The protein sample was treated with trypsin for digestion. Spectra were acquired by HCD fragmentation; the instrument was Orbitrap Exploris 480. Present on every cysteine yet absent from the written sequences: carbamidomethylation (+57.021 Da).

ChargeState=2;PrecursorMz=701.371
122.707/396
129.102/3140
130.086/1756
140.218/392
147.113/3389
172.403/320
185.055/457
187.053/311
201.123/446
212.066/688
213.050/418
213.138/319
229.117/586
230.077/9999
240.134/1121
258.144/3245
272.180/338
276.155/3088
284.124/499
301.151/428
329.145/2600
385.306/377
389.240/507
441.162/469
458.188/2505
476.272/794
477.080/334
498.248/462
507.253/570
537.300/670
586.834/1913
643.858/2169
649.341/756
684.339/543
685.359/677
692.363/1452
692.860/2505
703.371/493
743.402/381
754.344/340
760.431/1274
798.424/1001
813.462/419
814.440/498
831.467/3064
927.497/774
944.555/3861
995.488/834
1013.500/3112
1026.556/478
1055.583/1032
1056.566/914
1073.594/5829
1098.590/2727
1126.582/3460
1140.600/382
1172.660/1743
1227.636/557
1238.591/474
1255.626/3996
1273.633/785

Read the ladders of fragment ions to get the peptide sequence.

The neutral mass calculated from the precursor m/z 701.371 and charge 2+ is 1400.727 Da.

Reading the y ions from the C-terminus, with water plus a proton (19.018) as the start:
y1 147.113: +128.095 = K
y2 276.155: +129.042 = E
y3 389.240: +113.085 = L/I
y4 476.272: +87.032 = S
y6 760.431: +284.159 = a mass that would fit Q + R
y7 831.467: +71.036 = A
y8 944.555: +113.088 = L/I
y9 1073.594: +129.039 = E
y10 1172.660: +99.066 = V
What is left from the last y ion to MH+: 229.07 = a mass that would fit D + N

Series: b; read from: N-terminus; start: a proton (1.007):
b2 230.077: +229.070 = a mass that would fit D + N
b3 329.145: +99.068 = V
b4 458.188: +129.043 = E
b 1013.500: +555.312 = residues not identified by this step
b 1126.582: +113.082 = L/I
b 1255.626: +129.044 = E
Going from the last b ion to the whole peptide (MH+ minus water): 128.10 = K

Partial sequence: [229.070]VELA[284.159]SLEK. Any L could be I.

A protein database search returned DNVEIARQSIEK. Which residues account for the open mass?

DN weighs 229.070, for the gap of 229.070.
RQ weighs 284.160, for the gap of 284.159.
Whole peptide: calculated 1400.726 Da, measured 1400.727.

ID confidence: very high
Peak assignments:
b2 230.077
y9 1073.594
b11 1255.626
y8 944.555
b10 1126.582
y1 147.113
y2-H2O 258.144
y1-H2O 129.102
b9 1013.500
y2 276.155
y7 831.467
a10 1098.590
b3 329.145
b4 458.188
precursor-NH3++ 692.860
y11++ 643.858
y10++ 586.834
y1-NH3 130.086
y10 1172.660
precursor-H2O++ 692.363
y6 760.431
y9-H2O 1055.583
y9-NH3 1056.566
b9-H2O 995.488
y4 476.272
b2-H2O 212.066
y9++ 537.300
internal VE 229.117
b9++ 507.253
a11 1227.636
y3 389.240
y7-NH3 814.440
b11-NH3 1238.591
b4-NH3 441.162
b9-H2O++ 498.248
internal SI 201.123
a3 301.151
y7-H2O 813.462
b2-NH3 213.050
y6-NH3 743.402